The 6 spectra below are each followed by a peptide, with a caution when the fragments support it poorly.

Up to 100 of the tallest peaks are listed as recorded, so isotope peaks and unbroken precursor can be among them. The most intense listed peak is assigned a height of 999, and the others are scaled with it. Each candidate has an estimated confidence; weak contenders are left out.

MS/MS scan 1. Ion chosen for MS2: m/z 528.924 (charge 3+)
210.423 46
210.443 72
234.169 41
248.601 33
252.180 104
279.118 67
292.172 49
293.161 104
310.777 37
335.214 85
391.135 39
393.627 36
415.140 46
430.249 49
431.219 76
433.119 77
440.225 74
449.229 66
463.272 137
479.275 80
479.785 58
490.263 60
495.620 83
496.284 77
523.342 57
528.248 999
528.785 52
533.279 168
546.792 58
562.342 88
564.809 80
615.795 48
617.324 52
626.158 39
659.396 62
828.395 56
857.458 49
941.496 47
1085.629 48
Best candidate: ER(+6.02)PSGPES(+79.97)PVQGPR(+6.02)
ID confidence: 98%
PTMs: a heavy SILAC label on R2, phosphorylation on S8 and a heavy SILAC label on R14 | Chemical formula: C50[13C]12H102N21O25P | Protein: Histone-lysine N-methyltransferase 2B (KMT2B, Q9UMN6)
Peak identities:
mz,ion
292.172,b2
335.214,y3
463.272,y4
533.279,b5
562.342,y5
659.396,y6
828.395,b8-H3PO4
857.458,y8-H3PO4

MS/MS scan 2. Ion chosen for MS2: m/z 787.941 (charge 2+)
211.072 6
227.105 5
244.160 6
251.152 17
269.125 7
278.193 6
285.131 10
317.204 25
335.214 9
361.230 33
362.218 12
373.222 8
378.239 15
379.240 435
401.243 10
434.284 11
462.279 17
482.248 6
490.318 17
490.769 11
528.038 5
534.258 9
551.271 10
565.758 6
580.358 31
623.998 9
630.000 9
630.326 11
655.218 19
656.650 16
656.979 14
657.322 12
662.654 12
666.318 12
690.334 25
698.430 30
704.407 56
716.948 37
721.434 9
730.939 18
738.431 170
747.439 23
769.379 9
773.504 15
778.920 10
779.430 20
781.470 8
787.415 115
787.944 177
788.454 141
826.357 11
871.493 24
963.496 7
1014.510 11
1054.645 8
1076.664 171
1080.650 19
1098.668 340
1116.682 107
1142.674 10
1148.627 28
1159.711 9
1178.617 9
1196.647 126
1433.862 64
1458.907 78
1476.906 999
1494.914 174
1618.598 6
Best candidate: ANK(+4.03)T(+79.97)PLR(+6.02)PLDPTR(+6.02)
ID confidence: 90%
PTMs: a SILAC label on K3, phosphorylation on T4, a heavy SILAC label on R7 and a heavy SILAC label on R13 | Chemical formula: C52[13C]12H108[2H]4N21O22P | Protein: Eukaryotic translation initiation factor 4 gamma 1 (EIF4G1, Q04637)
Peak identities:
mz,ion
361.230,y3-H2O
362.218,y3-NH3
379.240,y3
401.243,b4-H3PO4
490.318,y8++
580.358,y10-H3PO4++
698.430,int PLR(+6.02)PLD
704.407,y6
773.504,b7-H3PO4
779.430,precursor-NH3++
787.944,precursor++
871.493,b7
1076.664,y9
1098.668,b10-H3PO4
1159.711,y10-H3PO4
1196.647,b10

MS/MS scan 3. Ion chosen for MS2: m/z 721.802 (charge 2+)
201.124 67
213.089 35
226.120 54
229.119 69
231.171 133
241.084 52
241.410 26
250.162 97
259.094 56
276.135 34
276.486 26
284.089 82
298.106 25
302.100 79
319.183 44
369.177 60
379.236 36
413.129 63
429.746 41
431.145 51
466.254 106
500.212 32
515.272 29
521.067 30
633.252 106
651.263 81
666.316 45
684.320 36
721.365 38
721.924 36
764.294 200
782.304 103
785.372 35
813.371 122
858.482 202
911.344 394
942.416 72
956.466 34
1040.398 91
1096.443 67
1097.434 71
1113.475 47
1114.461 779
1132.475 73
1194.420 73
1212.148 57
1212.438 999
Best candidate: R(+6.02)SS(+79.97)FSMEEGDVL
ID confidence: 80%
Alternatives: R(+6.02)S(+79.97)SFSMEEGDVL 20%
Same sequence; the site is what is uncertain.
Protein: Transcription factor EB (TFEB, P19484)
Peak identities (best match):
mz,ion
231.171,y2
241.084,int EE-H2O
250.162,b2
259.094,int EE
284.089,int EGD-H2O
302.100,int EGD
319.183,b3-H3PO4
431.145,int EEGD
466.254,b4-H3PO4
633.252,b5-H2O
651.263,b5
684.320,b6-H3PO4
764.294,b6-H2O
782.304,b6
813.371,b7-H3PO4
911.344,b7
942.416,b8-H3PO4
1040.398,b8
1114.461,b10-H3PO4
1194.420,b10-H2O
1212.438,b10

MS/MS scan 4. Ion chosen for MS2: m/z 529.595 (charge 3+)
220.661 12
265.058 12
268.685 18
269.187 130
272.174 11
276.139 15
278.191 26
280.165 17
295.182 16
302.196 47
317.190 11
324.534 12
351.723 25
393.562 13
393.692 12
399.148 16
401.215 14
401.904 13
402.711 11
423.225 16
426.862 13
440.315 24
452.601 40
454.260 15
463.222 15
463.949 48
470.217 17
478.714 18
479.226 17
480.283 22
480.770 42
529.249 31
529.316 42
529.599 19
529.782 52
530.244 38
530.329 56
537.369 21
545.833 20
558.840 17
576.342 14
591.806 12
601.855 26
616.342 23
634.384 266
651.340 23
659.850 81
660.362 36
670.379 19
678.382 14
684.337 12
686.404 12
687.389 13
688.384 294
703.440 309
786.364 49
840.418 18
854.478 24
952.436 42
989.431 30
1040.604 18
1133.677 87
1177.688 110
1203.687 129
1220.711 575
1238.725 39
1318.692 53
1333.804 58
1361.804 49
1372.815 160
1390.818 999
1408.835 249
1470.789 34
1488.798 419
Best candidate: GLSGQR(+6.02)T(+79.97)PS(+79.97)PPR(+6.02)R(+6.02)
ID confidence: 40%
Alternatives: GLS(+79.97)GQR(+6.02)TPS(+79.97)PPR(+6.02)R(+6.02) 40%; another sequence or form 20%
Same sequence; the site is what is uncertain.
Peak identities (best match):
mz,ion
220.661,y3++
269.187,y4++
401.215,y6++
440.315,y3
529.599,precursor+++
537.369,y4
616.342,y10-H3PO4++
659.850,y11-H3PO4++
688.384,b7-H3PO4
703.440,y6-H3PO4
786.364,b7
952.436,b9-H3PO4
1318.692,y11-H3PO4

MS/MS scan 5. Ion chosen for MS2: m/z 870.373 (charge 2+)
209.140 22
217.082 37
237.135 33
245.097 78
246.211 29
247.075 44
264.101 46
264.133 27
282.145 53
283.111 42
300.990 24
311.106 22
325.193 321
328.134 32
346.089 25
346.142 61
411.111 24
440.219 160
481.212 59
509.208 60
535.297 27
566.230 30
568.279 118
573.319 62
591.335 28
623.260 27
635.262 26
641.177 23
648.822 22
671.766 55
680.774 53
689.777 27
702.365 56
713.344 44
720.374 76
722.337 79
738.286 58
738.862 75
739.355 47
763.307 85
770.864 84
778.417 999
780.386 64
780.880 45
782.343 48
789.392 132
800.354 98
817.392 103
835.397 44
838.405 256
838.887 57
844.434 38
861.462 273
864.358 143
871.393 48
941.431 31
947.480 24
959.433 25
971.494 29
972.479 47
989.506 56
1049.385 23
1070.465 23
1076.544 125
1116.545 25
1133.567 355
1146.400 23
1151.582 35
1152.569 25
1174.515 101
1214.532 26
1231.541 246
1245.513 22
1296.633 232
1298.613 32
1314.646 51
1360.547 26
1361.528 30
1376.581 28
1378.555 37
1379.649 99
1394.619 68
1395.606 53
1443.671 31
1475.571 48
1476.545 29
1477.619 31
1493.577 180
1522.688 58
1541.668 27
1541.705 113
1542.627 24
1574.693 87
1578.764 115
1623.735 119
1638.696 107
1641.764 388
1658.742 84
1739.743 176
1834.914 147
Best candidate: TPM(+15.99)YGSQT(+79.97)PLQDGSR(+6.02)
ID confidence: 99%
PTMs: oxidation on M3, phosphorylation on T8 and a heavy SILAC label on R15 | Chemical formula: C62[13C]6H109N20O29PS | Protein: Transcription elongation factor SPT5 (SUPT5H, O00267)
Peak identities:
mz,ion
245.097,int PM(+15.99)
282.145,b3-CH4SO
283.111,int M(+15.99)Y-CO
311.106,int M(+15.99)Y
325.193,y3
328.134,b3-H2O
346.142,b3
440.219,y4
481.212,a4
509.208,b4
566.230,b5
568.279,y5
648.822,y12-H3PO4++
722.337,y13-H3PO4++
763.307,b7-H2O
770.864,y14-H3PO4++
778.417,y7
861.462,y8-H3PO4
864.358,b8-H3PO4
941.431,y8-H2O
959.433,y8
989.506,y9-H3PO4
1070.465,y9-NH3
1076.544,y10-H3PO4
1133.567,y11-H3PO4
1174.515,y10
1231.541,y11
1296.633,y12-H3PO4
1394.619,y12
1443.671,y13-H3PO4
1574.693,y14-CH4SO
1638.696,y14
1739.743,precursor

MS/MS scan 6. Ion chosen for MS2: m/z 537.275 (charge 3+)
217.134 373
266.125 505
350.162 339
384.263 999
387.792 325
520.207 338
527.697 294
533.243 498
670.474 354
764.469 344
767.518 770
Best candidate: HQPST(+79.97)PDPFLK(+4.03)PR(+6.02)
ID confidence: 50%
Alternatives: HQPS(+79.97)TPDPFLK(+4.03)PR(+6.02) 35%; another sequence or form 15%
Same sequence; the site is what is uncertain.
Protein: Histone-lysine N-methyltransferase 2D (KMT2D, O14686)
Peak identities (best match):
mz,ion
266.125,b2
384.263,y6++
533.243,b5-H3PO4
670.474,y5
767.518,y6

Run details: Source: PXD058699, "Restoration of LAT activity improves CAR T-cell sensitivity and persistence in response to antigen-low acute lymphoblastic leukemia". The material is from Homo sapiens. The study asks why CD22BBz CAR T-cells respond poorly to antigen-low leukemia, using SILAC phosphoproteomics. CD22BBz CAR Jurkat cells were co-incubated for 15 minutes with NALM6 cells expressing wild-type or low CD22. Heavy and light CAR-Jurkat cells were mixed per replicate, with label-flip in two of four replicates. For digestion, trypsin was used. The instrument was Q Exactive HF-X. The peak lists were processed by MaxQuant, which moves fragments of known charge to their 1+ m/z.